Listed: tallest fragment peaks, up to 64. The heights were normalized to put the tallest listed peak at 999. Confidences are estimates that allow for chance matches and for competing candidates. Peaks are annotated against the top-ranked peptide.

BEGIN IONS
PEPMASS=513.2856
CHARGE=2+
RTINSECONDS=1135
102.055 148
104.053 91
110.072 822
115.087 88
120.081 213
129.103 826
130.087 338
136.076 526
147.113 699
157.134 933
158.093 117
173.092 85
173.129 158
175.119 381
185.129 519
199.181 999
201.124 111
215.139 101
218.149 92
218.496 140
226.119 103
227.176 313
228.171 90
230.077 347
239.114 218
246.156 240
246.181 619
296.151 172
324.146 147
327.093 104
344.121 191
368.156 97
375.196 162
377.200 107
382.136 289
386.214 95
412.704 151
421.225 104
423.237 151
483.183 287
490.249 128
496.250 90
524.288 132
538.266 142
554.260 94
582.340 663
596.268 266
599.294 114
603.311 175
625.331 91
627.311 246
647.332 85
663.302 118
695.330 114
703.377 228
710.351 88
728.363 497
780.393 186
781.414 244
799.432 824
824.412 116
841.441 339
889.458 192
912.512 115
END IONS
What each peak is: 102.055 E immonium, 110.072 H immonium, 129.103 y1-H2O, 130.087 y1-NH3, 147.113 y1, 157.134 a2, 185.129 b2, 228.171 y2-H2O, 246.181 y2, 368.156 int(THE), 382.136 int(HED), 421.225 y7++, 483.183 int(THED), 490.249 y4, 627.311 y5, 710.351 y6-H2O, 728.363 y6, 780.393 b7, 824.412 y7-NH3, 841.441 y7
Rank 1: ALLTHEDVK
Confidence: 99%
PTMs: none | Matched intensity: 44% | Cleavages seen: 6 of 8 | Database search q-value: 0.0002 | Neutral mass: 1024.557 Da

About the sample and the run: Proteolysis: trypsin. The instrument in this experiment was Q Exactive.